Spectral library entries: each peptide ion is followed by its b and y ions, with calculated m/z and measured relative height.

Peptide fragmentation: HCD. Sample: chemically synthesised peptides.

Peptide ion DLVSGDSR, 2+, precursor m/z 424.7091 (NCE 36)
(175.12,160) y1
(229.12,260) b2
(262.15,999) y2
(377.18,20) y3
(434.20,70) y4
(521.23,480) y5
(620.30,360) y6

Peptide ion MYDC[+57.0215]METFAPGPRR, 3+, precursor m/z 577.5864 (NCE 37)
(175.12,350) y1
(291.68,170) y5++
(295.11,90) b2
(327.20,90) y6++
(400.73,90) y7++
(410.14,80) b3
(428.27,30) y3
(451.25,400) y8++
(485.29,30) y4
(515.78,270) y9++
(581.30,370) y10++
(582.35,260) y5
(661.31,999) y11++
(718.82,709) y12++
(800.36,410) y13++
(901.50,70) y8
(1030.54,50) y9
(1161.58,30) y10

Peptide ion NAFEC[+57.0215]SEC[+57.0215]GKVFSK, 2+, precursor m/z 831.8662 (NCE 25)
(147.11,170) y1
(186.09,130) b2
(234.14,270) y2
(333.16,310) b3
(381.21,290) y3
(480.28,170) y4
(601.27,170) y10++
(665.40,150) y6
(665.79,150) y11++
(739.33,999) y12++
(825.43,120) y7
(954.47,160) y8
(1041.50,230) y9
(1201.53,340) y10
(1282.52,180) b11
(1330.58,340) y11
(1429.59,180) b12
(1477.65,120) y12

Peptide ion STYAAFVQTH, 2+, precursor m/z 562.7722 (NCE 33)
(156.08,509) y1
(189.09,340) b2
(257.12,649) y2
(352.15,300) b3
(385.18,370) y3
(423.19,140) b4
(484.25,490) y4
(631.32,689) y5
(702.36,999) y6
(773.39,709) y7
(936.46,320) y8

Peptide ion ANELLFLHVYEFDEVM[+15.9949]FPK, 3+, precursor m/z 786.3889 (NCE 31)
(147.11,380) y1
(186.09,999) b2
(244.17,849) y2
(315.13,869) b3
(391.23,390) y3
(428.21,180) b4
(538.27,290) y4
(541.30,90) b5
(637.34,270) y5
(766.38,250) y6
(778.86,430) y12++
(835.40,230) y13++
(881.41,280) y7
(908.93,120) y14++
(965.48,390) y15++
(1022.02,170) y16++
(1028.48,420) y8
(1086.54,120) y17++
(1157.52,290) y9
(1320.58,569) y10
(1329.68,90) b11
(1419.65,200) y11
(1556.71,160) y12

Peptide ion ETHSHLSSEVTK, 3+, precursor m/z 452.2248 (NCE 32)
(147.11,579) y1
(231.10,30) b2
(248.16,719) y2
(296.63,70) b5++
(347.23,230) y3
(353.17,40) b6++
(368.16,70) b3
(382.21,10) y7++
(396.69,40) b7++
(450.74,70) y8++
(455.19,60) b4
(476.27,100) y4
(494.26,170) y9++
(504.72,90) b9++
(562.79,170) y10++
(563.30,460) y5
(592.25,170) b5
(613.31,70) y11++
(650.34,999) y6
(705.33,40) b6
(763.42,230) y7
(792.36,20) b7
(879.40,20) b8
(900.48,70) y8
(987.51,50) y9
(1008.44,70) b9
(1107.51,20) b10
(1225.62,20) y11

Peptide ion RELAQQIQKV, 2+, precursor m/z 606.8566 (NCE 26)
(246.18,999) y2
(286.15,49) b2
(299.67,97) b5++
(363.70,219) b6++
(374.24,268) y3
(399.24,97) b3
(420.24,97) b7++
(470.27,171) b4
(484.27,24) b8++
(487.32,97) y4
(615.38,73) y5
(726.39,609) b6
(839.47,707) b7
(967.53,634) b8